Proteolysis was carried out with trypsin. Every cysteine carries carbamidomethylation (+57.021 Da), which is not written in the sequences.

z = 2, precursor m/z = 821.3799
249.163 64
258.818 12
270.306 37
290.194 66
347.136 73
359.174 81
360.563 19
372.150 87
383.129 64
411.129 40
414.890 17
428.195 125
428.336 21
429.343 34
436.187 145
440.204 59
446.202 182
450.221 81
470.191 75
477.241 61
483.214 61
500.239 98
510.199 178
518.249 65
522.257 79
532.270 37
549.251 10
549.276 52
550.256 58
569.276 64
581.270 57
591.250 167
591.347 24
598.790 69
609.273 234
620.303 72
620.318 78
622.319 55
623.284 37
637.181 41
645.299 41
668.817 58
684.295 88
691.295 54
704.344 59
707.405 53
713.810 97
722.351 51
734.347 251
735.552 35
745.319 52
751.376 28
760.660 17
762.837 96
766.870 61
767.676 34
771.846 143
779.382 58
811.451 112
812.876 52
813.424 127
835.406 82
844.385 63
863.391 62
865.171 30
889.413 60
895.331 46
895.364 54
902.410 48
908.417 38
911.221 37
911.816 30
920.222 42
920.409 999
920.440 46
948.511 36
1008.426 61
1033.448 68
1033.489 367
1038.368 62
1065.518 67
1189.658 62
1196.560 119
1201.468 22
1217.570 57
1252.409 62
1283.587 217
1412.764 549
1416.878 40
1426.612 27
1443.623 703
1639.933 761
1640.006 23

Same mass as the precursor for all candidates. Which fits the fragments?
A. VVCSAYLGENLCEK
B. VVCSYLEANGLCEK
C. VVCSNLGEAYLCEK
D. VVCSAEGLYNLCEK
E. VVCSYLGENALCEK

Chosen: E (VVCSYLGENALCEK). Matched b and y ions: 9 for A, 13 for B, 9 for C, 9 for D and 18 for E.

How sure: confident, 99%
Peak labels: 920.41 = y8 | 1443.62 = y12 | 1033.49 = y9 | 734.35 = y6 | 609.27 = b5 | 1283.59 = y11 | 446.20 = b4 | 510.20 = internal VCSY | 591.25 = b5-H2O | 436.19 = y3 | 771.85 = y13++ | 428.20 = b4-H2O | 1196.56 = y10 | 713.81 = y12-NH3++ | 762.84 = y13-H2O++ | 372.15 = internal GENA | 359.17 = b3 | 347.14 = internal VCS | 620.30 = y5 | 598.79 = y10++ | 863.39 = y7 | 704.34 = b6-H2O | 779.38 = b7 | 581.27 = a5 | 812.88 = prec-NH3++ | 549.28 = y4 | 722.35 = b6 | 902.41 = y8-H2O | 908.42 = b8 | 751.38 = a7 | 1426.61 = y12-NH3